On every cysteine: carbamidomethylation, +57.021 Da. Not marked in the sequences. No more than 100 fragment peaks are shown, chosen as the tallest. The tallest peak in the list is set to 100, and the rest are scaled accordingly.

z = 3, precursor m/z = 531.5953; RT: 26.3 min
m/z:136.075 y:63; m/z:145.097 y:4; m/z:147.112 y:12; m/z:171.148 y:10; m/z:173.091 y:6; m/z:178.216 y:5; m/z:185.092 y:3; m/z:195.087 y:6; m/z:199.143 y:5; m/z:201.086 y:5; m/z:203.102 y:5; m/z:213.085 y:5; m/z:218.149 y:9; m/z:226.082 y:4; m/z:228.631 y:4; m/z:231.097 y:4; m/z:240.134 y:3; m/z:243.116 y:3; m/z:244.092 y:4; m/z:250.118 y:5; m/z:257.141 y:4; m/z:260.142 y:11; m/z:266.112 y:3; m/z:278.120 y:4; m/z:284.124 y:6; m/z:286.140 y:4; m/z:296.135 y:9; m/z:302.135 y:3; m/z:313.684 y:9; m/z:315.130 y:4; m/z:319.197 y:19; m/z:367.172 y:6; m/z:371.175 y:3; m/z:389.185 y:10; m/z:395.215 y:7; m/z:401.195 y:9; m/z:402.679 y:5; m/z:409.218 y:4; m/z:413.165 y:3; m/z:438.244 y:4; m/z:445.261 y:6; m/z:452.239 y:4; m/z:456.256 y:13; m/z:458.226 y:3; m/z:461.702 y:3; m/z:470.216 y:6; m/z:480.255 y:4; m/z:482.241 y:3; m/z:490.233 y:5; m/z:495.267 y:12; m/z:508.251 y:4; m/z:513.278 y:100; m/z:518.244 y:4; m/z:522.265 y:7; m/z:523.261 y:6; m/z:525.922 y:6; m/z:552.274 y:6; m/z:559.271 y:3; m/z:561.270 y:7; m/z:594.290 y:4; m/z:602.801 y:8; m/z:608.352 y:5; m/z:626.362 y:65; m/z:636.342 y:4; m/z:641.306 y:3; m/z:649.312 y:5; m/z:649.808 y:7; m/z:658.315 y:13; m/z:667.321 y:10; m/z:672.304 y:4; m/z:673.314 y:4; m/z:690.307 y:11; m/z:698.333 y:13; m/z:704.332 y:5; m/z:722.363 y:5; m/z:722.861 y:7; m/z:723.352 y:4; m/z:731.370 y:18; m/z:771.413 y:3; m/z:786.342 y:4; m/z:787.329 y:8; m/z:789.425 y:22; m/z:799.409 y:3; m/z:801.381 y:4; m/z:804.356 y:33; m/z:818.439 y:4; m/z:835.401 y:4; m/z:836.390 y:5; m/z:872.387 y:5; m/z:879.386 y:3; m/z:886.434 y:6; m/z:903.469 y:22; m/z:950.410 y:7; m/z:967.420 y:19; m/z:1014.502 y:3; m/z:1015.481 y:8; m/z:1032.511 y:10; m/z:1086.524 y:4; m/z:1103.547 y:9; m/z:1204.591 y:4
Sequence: MKETAENYLGHTAK
Estimated probability: 99%
Mods: none
Formula: C68H109N19O23S
Calculated mass: 1591.7664 Da
Mass error: -1.5 ppm
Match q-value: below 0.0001
Residues the ladder does not order: none
Peak assignments: 147.112: y1+ | 218.149: y2+ | 319.197: y3+ | 456.256: y4+ | 228.631: y4++ | 513.278: y5+ | 257.141: y5++ | 626.362: y6+ | 313.684: y6++ | 789.425: y7+ | 395.215: y7++ | 903.469: y8+ | 452.239: y8++ | 1032.511: y9+ | 1103.547: y10+ | 552.274: y10++ | 1204.591: y11+ | 602.801: y11++ | 667.321: y12++ | 731.370: y13++ | 260.142: b2+ | 389.185: b3+ | 490.233: b4+ | 561.270: b5+ | 690.307: b6+ | 804.356: b7+ | 402.679: b7++ | 967.420: b8+ | 438.244: y4-H2O+ | 495.267: y5-H2O+ | 608.352: y6-H2O+ | 771.413: y7-H2O+ | 886.434: y8-NH3+ | 1014.502: y9-H2O+ | 1015.481: y9-NH3+ | 508.251: y9-NH3++ | 1086.524: y10-NH3+ | 594.290: y11-NH3++ | 658.315: y12-H2O++ | 722.363: y13-H2O++ | 722.861: y13-NH3++ | 243.116: b2-NH3+ | 371.175: b3-H2O+ | 672.304: b6-H2O+ | 786.342: b7-H2O+ | 787.329: b7-NH3+ | 525.922: parent-NH3+++ | 145.097: int(TA-CO) | 173.091: int(TA) | 195.087: int(GH) | 201.086: int(AE) | 203.102: int(ET-CO) | 213.085: int(ET-H2O) | 226.082: int(EN-H2O) | 231.097: int(ET) | 244.092: int(EN) | 284.124: int(ETA-H2O) | 296.135: int(GHT) | 302.135: int(ETA) | 315.130: int(AEN) | 367.172: int(GHTA) | 409.218: int(LGHT) | 136.075: immonium Y

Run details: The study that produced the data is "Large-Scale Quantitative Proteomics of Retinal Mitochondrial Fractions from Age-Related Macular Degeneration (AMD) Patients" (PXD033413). Origin (species): Homo sapiens. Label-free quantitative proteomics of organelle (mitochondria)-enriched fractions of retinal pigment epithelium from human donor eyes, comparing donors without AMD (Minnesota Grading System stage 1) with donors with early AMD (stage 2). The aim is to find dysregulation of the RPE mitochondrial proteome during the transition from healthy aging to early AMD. Recorded for this sample: material: retinal pigment epithelium, organelle-enriched fraction; clinical group: no AMD (Minnesota Grading System stage 1). Digestion: trypsin. Spectra were acquired on Orbitrap Fusion Lumos.